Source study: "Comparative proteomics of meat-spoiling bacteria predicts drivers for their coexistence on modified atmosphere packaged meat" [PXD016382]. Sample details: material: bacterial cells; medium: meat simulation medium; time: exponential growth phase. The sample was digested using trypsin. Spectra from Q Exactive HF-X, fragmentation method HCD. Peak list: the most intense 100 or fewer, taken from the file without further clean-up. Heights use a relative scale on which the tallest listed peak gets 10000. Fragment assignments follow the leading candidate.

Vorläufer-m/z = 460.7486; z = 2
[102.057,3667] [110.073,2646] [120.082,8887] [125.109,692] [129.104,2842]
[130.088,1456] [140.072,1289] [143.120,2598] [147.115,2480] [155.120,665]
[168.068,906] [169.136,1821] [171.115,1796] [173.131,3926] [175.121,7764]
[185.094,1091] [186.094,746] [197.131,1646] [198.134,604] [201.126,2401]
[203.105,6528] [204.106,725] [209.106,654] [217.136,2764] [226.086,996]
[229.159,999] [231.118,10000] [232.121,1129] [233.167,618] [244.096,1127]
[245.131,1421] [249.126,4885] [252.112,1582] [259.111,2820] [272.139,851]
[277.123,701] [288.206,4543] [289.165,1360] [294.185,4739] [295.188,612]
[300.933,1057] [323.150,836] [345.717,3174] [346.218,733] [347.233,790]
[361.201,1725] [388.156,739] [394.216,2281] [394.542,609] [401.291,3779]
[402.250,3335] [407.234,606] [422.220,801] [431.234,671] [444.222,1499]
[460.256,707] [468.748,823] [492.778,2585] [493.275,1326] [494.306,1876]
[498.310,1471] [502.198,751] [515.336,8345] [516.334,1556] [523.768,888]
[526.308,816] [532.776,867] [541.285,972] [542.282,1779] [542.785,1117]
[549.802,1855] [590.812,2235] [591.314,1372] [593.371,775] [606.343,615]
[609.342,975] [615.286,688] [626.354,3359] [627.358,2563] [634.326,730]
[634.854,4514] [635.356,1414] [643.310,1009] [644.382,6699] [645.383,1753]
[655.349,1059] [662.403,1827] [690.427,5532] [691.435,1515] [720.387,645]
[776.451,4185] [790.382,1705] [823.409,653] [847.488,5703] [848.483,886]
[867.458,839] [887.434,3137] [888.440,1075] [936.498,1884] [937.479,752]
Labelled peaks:
175.121 → y_1
288.206 → y_2
401.291 → y_3
515.336 → y_4
644.382 → y_5
277.123 → b_2
498.310 → y_4-NH3
259.111 → b_2-H2O
388.156 → b_3-H2O
502.198 → b_4-H2O
615.286 → b_5-H2O
102.057 → a_1
249.126 → a_2
120.082 → immonium F
516.334 → y_4 13C
645.383 → y_5 13C
Proposed peptide: EFENLIR
Assignment confidence: fairly high
Could also be: none close
PTMs: none
Intensity explained: 28%
Bond coverage: 5 of 6
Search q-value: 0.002
Neutral mass: 919.483 Da
Stretches of unproven order: E1-F2
Likely also present: IGINHANFLINR/3 at m/z 461.27, with b_2 171.115, y_2 289.165, y_3 402.250, b_6 606.343, y_5 662.403, b_7 720.387, y_6 776.451, y_7 847.488, b_8 867.458